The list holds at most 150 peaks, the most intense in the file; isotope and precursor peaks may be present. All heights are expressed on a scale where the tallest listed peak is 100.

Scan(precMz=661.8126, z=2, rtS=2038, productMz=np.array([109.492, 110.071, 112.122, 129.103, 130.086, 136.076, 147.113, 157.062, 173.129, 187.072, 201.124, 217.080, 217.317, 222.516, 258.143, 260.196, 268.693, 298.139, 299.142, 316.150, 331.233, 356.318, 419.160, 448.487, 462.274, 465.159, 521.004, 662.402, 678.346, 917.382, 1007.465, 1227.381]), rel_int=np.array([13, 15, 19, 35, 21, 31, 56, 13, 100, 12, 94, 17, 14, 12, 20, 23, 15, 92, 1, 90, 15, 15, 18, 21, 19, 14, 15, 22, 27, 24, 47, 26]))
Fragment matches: 147.113 y1 +K, 260.196 y2 +L, 331.233 y3 +A, 462.274 y4 +M, 678.346 y6 +TD, 1007.465 y9 +AEE, 201.124 b2 +LS, 316.150 b3 +D, 129.103 y1-18, 130.086 y1-17, 298.139 b3-18, 173.129 a2, 187.072 internal-DA, 217.080 internal-TD, 419.160 internal-TDMA, 299.142 b3-18 M+1
ID: LSDAEETDMALK
Est. probability: 0.99
Formula: C54H91N13O23S | Precursor error: +2.6 ppm | Observed mass: 1321.611 Da | Stretches of unproven order: L1-S2, A4-E6, T7-D8

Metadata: Sample conditions: organism: Treponema pedis; material: cell pellet. The proteins were cleaved with trypsin. Note that the instrument was Q Exactive.